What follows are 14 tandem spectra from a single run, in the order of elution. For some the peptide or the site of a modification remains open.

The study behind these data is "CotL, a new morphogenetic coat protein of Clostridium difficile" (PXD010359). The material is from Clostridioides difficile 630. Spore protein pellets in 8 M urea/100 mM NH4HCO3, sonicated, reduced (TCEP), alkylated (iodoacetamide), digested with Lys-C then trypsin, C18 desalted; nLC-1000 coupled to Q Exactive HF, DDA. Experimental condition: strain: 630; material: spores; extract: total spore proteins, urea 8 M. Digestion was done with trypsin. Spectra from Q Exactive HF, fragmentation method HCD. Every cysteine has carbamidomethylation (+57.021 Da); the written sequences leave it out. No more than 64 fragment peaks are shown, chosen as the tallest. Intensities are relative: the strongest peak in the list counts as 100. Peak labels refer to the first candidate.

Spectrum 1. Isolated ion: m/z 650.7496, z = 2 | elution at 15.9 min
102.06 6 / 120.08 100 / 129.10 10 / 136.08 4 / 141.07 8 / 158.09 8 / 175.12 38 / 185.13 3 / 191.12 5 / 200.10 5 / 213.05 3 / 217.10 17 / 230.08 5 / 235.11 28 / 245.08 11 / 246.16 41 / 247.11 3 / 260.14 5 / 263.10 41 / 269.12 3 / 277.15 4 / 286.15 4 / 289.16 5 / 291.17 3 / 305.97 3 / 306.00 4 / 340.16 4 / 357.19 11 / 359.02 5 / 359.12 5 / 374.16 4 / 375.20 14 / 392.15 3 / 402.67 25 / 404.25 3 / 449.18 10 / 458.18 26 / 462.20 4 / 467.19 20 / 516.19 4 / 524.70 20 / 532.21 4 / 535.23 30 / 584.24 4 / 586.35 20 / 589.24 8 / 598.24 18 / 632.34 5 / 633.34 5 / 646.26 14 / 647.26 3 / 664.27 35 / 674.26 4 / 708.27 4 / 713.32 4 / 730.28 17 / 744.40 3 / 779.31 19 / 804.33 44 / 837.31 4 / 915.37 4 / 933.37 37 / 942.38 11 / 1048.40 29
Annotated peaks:
  175.12 y1
  289.16 y2
  779.31 y7
  942.38 y8
  230.08 b2
  359.12 b3
  158.09 y1-NH3
  647.26 y5-H2O
  213.05 b2-NH3
  102.06 imm. E
  136.08 imm. Y
Sequence: NDEYGGTCDNR
Assignment confidence: 30%

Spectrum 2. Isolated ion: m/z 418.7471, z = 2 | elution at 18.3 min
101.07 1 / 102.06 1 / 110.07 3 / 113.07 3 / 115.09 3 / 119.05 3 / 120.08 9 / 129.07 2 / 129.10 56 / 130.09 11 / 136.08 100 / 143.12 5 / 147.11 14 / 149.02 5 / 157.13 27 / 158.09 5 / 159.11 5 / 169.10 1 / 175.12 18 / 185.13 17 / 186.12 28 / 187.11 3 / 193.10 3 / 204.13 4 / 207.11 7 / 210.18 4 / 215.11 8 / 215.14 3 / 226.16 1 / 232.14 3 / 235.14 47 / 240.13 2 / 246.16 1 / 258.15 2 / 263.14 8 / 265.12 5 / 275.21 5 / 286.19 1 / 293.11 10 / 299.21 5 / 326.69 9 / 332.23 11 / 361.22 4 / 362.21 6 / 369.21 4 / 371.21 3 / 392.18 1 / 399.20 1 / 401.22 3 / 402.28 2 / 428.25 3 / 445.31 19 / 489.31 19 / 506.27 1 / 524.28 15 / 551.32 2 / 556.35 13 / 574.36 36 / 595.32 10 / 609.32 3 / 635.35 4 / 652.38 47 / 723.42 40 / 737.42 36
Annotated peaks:
  147.11 y1
  275.21 y2
  332.23 y3
  445.31 y4
  574.36 y5
  737.42 y6
  369.21 y6++
  263.14 b2
  392.18 b3
  129.10 y1-H2O
  130.09 y1-NH3
  556.35 y5-H2O
  235.14 a2
  186.12 internal GK
  265.12 internal YE-CO
  293.11 internal YE
  299.21 internal LGK
  428.25 internal ELGK
  102.06 imm. E
  136.08 imm. Y
Sequence: VYELGKK
Assignment confidence: 95%
Error: -0.8 ppm
Matched intensity: 56%
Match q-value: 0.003
Residues the ladder does not order: none

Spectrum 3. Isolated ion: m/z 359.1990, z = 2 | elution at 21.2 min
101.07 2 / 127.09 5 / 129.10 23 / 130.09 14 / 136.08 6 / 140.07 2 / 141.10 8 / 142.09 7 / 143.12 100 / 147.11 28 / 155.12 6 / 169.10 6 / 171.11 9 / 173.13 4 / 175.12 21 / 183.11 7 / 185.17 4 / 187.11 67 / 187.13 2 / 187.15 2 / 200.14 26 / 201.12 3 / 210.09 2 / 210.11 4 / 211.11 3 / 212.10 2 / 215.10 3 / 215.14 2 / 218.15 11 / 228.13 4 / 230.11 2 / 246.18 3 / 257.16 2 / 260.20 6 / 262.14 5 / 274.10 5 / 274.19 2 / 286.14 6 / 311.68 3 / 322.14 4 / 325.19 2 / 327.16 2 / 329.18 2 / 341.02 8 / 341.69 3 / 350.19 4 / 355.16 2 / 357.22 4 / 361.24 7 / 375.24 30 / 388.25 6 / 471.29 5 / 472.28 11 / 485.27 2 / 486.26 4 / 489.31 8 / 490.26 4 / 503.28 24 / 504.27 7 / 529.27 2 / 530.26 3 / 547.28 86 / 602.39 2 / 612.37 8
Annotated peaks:
  175.12 y1
  274.19 y2
  375.24 y3
  490.26 y4
  547.28 y5
  171.11 b2
  228.13 b3
  257.16 y2-NH3
  529.27 y5-H2O
  530.26 y5-NH3
  143.12 a2
  200.14 a3
  350.19 prec-H2O++
  173.13 internal TV-CO
  183.11 internal TV-H2O
  201.12 internal TV
  274.10 internal GDT
  286.14 internal IGD
Sequence: GIGDTVR
Assignment confidence: 85%
Error: +2.4 ppm
Matched intensity: 49%
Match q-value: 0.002
Residues the ladder does not order: G1-I2

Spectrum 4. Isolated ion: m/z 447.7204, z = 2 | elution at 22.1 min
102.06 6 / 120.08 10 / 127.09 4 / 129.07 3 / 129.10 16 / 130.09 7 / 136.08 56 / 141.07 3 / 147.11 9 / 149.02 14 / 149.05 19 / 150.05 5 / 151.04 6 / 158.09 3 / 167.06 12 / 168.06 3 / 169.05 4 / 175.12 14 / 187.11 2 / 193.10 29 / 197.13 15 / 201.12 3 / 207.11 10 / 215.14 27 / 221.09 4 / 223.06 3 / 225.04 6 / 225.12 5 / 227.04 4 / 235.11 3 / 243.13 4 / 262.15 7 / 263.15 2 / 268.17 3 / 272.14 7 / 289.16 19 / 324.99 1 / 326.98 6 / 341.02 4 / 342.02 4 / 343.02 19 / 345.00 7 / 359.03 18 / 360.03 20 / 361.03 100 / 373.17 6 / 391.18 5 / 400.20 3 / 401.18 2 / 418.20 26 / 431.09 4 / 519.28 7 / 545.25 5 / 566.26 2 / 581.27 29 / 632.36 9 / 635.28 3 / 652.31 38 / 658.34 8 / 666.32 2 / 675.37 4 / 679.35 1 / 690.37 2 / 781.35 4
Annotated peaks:
  175.12 y1
  289.16 y2
  418.20 y3
  581.27 y4
  652.31 y5
  243.13 b2
  158.09 y1-NH3
  272.14 y2-NH3
  400.20 y3-H2O
  401.18 y3-NH3
  635.28 y5-NH3
  225.12 b2-H2O
  102.06 a1
  215.14 a2
  136.08 imm. Y
Sequence: ELAYENR
Assignment confidence: 95%
Error: +2.2 ppm
Matched intensity: 35%
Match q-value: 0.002
Residues the ladder does not order: E1-L2

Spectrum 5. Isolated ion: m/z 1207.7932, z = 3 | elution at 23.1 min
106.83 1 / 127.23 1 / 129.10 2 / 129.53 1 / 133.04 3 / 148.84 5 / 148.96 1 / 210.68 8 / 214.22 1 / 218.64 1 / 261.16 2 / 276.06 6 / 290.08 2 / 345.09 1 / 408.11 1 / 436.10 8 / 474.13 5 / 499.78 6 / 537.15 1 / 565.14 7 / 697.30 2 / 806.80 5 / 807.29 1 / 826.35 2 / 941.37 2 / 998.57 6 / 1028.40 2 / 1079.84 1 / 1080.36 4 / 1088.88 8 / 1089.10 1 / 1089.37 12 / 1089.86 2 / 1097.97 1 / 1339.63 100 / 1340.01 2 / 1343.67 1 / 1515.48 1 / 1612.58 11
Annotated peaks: none
Sequence: not identified

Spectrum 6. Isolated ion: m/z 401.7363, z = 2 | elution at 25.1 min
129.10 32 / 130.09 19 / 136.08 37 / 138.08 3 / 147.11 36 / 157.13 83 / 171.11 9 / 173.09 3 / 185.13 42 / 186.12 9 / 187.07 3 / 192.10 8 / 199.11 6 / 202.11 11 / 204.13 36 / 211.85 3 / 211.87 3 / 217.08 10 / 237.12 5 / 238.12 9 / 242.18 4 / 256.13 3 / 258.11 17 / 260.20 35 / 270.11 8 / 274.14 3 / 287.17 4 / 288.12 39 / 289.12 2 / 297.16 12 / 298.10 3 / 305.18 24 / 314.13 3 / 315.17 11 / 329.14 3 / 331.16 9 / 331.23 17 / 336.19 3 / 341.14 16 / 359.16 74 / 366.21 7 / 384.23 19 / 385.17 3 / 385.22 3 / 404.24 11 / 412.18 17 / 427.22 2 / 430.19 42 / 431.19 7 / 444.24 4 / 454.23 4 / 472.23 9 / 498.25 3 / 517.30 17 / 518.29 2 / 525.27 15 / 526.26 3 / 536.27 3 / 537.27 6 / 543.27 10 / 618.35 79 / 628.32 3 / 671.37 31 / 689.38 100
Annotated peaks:
  147.11 y1
  260.20 y2
  331.23 y3
  517.30 y5
  618.35 y6
  689.38 y7
  185.13 b2
  129.10 y1-H2O
  130.09 y1-NH3
  671.37 y7-H2O
  336.19 y7-H2O++
  454.23 b5-H2O
  525.27 b6-H2O
  157.13 a2
  173.09 internal AT
  187.07 internal DA
  217.08 internal TD
  258.11 internal DAA
  288.12 internal ATD
  359.16 internal ATDA
Sequence: IATDAAIK
Assignment confidence: 95%
Error: -2.0 ppm
Matched intensity: 62%
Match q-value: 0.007
Residues the ladder does not order: D4-A5

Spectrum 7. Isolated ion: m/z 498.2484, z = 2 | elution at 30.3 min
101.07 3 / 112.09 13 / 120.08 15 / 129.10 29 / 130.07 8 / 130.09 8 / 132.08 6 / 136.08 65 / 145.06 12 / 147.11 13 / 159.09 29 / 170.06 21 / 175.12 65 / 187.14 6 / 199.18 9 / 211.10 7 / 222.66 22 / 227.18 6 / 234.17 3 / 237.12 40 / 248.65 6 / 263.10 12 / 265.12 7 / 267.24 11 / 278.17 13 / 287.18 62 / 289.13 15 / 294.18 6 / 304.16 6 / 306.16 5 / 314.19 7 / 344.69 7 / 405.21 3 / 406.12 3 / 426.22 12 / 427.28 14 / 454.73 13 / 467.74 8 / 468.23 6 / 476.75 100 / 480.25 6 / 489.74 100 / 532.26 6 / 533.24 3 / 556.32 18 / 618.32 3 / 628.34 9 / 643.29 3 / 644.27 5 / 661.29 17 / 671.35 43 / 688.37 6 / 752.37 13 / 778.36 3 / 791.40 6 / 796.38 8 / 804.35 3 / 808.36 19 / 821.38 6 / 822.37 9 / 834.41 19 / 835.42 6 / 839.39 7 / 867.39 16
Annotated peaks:
  147.11 y1
  294.18 y2
  752.37 y6
  867.39 y7
  129.10 y1-H2O
  130.09 y1-NH3
  405.21 y3-NH3
  489.74 prec-NH3++
  101.07 imm. Q
  120.08 imm. F
  159.09 imm. W
Sequence: KDGSWQFK
Assignment confidence: 60%

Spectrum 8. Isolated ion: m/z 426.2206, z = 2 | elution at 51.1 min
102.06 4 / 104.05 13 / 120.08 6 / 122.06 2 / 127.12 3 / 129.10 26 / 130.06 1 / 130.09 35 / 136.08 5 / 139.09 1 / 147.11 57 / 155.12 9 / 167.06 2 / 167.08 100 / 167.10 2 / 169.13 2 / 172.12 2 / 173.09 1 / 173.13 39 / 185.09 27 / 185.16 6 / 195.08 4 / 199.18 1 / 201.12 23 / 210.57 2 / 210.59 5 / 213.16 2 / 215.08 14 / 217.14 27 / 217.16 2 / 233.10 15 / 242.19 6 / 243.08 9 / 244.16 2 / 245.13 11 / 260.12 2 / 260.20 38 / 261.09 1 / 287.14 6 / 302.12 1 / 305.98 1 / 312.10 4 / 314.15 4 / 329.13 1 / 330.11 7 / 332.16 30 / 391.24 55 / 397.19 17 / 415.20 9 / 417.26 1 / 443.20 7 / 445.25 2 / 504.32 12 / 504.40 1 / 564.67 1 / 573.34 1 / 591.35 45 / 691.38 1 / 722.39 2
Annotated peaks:
  147.11 y1
  260.20 y2
  391.24 y3
  504.32 y4
  591.35 y5
  722.39 y6
  261.09 b2
  129.10 y1-H2O
  130.09 y1-NH3
  242.19 y2-H2O
  573.34 y5-H2O
  243.08 b2-H2O
  330.11 b3-H2O
  443.20 b4-H2O
  102.06 a1
  233.10 a2
  173.13 internal SI-CO
  201.12 internal SI
  217.14 internal IM-CO
  245.13 internal IM
  314.15 internal MSI-H2O
  332.16 internal MSI
  445.25 internal SIMI
  104.05 imm. M
Sequence: EMSIMIK
Assignment confidence: 99%
Error: -3.0 ppm
Matched intensity: 66%
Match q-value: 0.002
Residues the ladder does not order: none

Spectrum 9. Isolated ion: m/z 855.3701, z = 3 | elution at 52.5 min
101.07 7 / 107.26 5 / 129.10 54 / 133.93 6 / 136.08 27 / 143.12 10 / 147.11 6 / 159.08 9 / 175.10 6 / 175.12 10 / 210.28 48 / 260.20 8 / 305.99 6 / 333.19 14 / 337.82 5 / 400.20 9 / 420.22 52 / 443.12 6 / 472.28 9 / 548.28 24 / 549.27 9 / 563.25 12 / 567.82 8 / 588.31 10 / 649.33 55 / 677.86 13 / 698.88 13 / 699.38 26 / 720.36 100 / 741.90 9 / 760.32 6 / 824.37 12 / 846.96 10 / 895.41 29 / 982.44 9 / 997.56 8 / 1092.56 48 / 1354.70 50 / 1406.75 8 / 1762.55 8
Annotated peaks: none
Sequence: not identified

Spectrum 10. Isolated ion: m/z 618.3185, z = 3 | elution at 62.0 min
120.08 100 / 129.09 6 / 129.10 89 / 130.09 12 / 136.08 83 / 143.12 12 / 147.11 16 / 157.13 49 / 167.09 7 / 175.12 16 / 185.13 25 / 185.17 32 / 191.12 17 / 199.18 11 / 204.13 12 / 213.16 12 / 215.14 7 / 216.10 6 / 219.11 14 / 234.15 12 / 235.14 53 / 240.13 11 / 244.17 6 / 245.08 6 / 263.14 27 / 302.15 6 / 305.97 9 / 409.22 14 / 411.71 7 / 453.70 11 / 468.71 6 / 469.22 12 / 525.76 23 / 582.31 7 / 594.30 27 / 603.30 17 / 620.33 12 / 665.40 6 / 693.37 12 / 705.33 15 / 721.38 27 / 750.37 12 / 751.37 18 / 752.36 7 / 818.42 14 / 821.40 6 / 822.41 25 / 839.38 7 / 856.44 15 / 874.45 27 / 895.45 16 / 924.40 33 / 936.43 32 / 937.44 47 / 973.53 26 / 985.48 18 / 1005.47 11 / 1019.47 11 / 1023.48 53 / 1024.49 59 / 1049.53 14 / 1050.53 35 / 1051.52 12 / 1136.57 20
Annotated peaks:
  147.11 y1
  234.15 y2
  620.33 y6
  721.38 y7
  1049.53 y11
  705.33 b6
  1019.47 b10
  129.10 y1-H2O
  130.09 y1-NH3
  603.30 y6-NH3
  302.15 y6-NH3++
  409.22 y8-NH3++
Sequence: KNSVM[Oxidation]EVGSALTSALDSK
Assignment confidence: 75%

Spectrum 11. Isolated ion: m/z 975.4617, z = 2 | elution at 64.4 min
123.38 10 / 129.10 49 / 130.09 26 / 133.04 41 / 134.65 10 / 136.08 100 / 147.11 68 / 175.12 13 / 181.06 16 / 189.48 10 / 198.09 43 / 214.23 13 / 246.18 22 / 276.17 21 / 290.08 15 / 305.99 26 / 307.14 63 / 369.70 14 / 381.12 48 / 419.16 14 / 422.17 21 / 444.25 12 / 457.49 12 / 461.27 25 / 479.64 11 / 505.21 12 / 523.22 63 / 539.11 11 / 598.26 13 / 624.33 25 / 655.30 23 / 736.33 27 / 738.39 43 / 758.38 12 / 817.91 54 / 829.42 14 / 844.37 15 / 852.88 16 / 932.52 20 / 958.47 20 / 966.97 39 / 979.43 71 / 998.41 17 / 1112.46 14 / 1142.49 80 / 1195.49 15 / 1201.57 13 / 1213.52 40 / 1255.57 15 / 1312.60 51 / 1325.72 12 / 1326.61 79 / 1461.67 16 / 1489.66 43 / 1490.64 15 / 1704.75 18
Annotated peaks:
  147.11 y1
  246.18 y2
  461.27 y4
  624.33 y5
  817.91 y13++
  998.41 b8
  1112.46 b9
  1213.52 b10
  1326.61 b11
  1489.66 b12
  1704.75 b14
  852.88 b14++
  129.10 y1-H2O
  130.09 y1-NH3
  1195.49 b10-H2O
  598.26 b10-H2O++
  736.33 b12-H2O++
  844.37 b14-NH3++
  1461.67 a12
  136.08 imm. Y
Sequence: AEDSREYFNTLYNTVK
Assignment confidence: 90%
Error: -4.0 ppm
Matched intensity: 42%
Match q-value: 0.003
Residues the ladder does not order: A1-D3, S4-F8, N13-T14
Looks chimeric with: YGCEQGLYGWNVTDCK/2 at m/z 975.41, with y2 307.14, b3 381.12, y3 422.17, y4 523.22, y8 979.43, y9 1142.49, y10 1255.57, y11 1312.60

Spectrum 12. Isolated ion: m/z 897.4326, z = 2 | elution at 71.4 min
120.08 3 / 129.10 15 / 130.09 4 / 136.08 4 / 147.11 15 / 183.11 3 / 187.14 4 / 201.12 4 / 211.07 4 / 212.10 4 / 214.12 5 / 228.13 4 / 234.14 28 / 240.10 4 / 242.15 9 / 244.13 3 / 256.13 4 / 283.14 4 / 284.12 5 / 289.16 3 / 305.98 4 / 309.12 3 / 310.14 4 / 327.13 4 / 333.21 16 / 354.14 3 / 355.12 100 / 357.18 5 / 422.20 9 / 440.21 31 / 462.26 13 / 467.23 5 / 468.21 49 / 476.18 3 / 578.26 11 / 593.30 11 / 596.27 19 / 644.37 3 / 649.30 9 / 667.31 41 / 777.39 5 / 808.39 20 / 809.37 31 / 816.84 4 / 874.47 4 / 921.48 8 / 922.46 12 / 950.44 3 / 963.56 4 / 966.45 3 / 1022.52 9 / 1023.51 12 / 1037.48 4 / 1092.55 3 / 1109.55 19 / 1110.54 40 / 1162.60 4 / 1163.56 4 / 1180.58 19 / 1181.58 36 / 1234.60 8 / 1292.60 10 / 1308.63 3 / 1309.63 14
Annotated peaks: none
Sequence: unassigned

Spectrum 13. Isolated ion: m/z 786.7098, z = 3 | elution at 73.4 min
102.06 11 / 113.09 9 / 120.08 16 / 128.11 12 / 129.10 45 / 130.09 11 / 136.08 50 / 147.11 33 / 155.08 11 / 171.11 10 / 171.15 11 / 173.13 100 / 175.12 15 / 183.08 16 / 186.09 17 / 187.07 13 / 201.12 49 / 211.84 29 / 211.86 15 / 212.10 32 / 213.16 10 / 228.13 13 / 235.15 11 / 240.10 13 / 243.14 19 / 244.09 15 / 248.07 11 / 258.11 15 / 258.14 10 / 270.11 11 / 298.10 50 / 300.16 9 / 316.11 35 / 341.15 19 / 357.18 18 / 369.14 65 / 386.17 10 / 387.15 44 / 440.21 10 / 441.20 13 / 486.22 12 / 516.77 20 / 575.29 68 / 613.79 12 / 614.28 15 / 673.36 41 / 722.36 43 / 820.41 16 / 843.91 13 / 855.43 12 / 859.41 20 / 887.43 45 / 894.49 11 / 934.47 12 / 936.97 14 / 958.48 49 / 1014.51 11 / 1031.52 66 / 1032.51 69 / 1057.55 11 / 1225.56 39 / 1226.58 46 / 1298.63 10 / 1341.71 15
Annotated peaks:
  147.11 y1
  575.29 y5
  722.36 y6
  859.41 y7
  958.48 y8
  1057.55 y9
  1341.71 y12
  843.91 y15++
  887.43 y16++
  936.97 y17++
  316.11 b3
  387.15 b4
  486.22 b5
  129.10 y1-H2O
  130.09 y1-NH3
  258.14 y2-H2O
  183.08 b2-H2O
  298.10 b3-H2O
  369.14 b4-H2O
  102.06 a1
  258.11 internal ADA
  357.18 internal ADAV
  120.08 imm. F
Sequence: EADAVVSCGQGNLVVHFPAMEK
Assignment confidence: 99%
Error: -2.9 ppm
Matched intensity: 42%
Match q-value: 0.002
Residues the ladder does not order: E1-D3, C8-Q10, G11-L13, P18-E21

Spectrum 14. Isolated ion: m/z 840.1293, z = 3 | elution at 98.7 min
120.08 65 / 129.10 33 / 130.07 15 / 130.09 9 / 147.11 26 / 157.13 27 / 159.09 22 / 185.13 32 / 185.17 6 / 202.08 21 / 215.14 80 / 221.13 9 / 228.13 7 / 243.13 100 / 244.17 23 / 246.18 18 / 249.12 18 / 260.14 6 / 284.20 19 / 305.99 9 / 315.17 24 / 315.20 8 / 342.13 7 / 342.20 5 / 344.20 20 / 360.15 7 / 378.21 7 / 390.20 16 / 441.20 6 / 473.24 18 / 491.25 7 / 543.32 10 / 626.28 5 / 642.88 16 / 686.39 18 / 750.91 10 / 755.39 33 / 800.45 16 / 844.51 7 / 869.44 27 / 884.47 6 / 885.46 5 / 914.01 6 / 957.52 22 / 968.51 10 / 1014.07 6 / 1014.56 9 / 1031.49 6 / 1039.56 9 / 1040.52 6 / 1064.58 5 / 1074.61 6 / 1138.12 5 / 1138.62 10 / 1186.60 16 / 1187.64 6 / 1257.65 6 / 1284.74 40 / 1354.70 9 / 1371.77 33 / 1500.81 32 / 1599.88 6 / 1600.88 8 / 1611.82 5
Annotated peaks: none
Sequence: unknown